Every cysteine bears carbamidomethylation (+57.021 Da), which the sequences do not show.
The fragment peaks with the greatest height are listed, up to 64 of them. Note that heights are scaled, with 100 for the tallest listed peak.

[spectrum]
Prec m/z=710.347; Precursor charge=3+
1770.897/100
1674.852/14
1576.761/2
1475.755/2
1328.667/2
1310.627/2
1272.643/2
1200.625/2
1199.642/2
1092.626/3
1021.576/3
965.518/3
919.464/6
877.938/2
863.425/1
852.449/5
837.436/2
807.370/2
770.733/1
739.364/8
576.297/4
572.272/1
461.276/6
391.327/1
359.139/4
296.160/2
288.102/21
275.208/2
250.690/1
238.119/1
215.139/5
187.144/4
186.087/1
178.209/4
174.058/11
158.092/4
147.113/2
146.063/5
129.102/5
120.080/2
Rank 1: [Acetyl]-MNAPPTFESFLLYDGEKK, probability 0.99
Modified residues: acetylation on the N-terminus; Intensity explained: 78%; Bonds covered: 15 of 17; Protein match: DNA-directed RNA polymerase II subunit RPB11 (LOC118266972, A0A2H1WXU7); Residues: 1-18; Taxon: Spodoptera frugiperda; Residues the ladder does not order: S9-F10, G15-E16
Fragment ions: 120.080 -> imm(F), 129.102 -> y1-H2O, 146.063 -> a1, 147.113 -> y1, 158.092 -> int NA-CO, 174.058 -> b1, 186.087 -> int NA, 275.208 -> y2, 288.102 -> b2, 296.160 -> int PPT, 359.139 -> b3, 461.276 -> y4, 572.272 -> int PPTFE, 576.297 -> y5, 739.364 -> y6, 837.436 -> y14++, 852.449 -> y7, 965.518 -> y8, 1199.642 -> y10, 1328.667 -> y11, 1475.755 -> y12, 1576.761 -> y13, 1770.897 -> y15

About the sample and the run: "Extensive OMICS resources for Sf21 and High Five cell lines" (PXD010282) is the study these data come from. Organisms in this study: Spodoptera frugiperda and Trichoplusia ni. Sample conditions: strain: High Five; material: cells; extract: tryptic peptides, high pH reversed-phase prefractionated; method: MaxQuant Andromeda peak list, HCD FTMS. The protein sample was treated with trypsin for digestion. These are deconvoluted peaks, so an ion of higher charge, the precursor included, can appear at its 1+ m/z.